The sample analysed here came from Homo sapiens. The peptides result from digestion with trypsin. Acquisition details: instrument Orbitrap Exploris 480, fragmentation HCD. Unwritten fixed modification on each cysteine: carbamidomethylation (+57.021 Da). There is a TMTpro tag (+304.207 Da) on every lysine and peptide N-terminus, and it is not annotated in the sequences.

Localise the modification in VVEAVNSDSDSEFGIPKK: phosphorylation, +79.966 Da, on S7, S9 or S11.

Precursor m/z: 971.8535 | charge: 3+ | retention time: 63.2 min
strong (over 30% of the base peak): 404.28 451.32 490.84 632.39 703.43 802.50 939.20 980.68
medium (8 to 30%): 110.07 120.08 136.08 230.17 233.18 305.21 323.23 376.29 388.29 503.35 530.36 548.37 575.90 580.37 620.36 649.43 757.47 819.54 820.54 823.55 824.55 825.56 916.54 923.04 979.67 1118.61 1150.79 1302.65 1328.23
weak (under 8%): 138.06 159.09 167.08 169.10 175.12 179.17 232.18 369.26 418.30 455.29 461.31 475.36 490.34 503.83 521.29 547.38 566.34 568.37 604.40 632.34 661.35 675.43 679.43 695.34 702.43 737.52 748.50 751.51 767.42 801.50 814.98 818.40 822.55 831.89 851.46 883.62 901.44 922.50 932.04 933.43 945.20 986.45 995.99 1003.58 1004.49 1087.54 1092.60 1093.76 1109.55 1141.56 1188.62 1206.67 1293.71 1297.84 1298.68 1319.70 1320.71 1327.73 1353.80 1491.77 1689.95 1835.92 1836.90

The residue carrying it is S9: VVEAVNSDS[+79.9663]DSEFGIPKK. With the modification on S9 there is a fit to b7 at 1003.58 and b8 at 1118.61; with it on S7 there is not. ion(s): y8++ at 757.47 and y9++ at 814.98 | fits: S9 | does not fit: S11.

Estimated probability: 0.98
Fragment matches: 451.32 y1, 883.62 y2, 980.68 y3, 490.84 y3++, 1093.76 y4, 547.38 y4++, 1150.79 y5, 575.90 y5++, 1297.84 y6, 649.43 y6++, 757.47 y8++, 814.98 y9++, 404.28 b1, 503.35 b2, 632.39 b3, 703.43 b4, 802.50 b5, 916.54 b6, 1003.58 b7, 1118.61 b8, 1092.60 y15-H3PO4++, 1302.65 b10-H3PO4, 1835.92 b15-H3PO4, 376.29 a1, 475.36 a2, 604.40 a3, 675.43 a4, 939.20 p-H3PO4+++, 530.36 internal PK, 120.08 imm F, 305.21 cleaved tag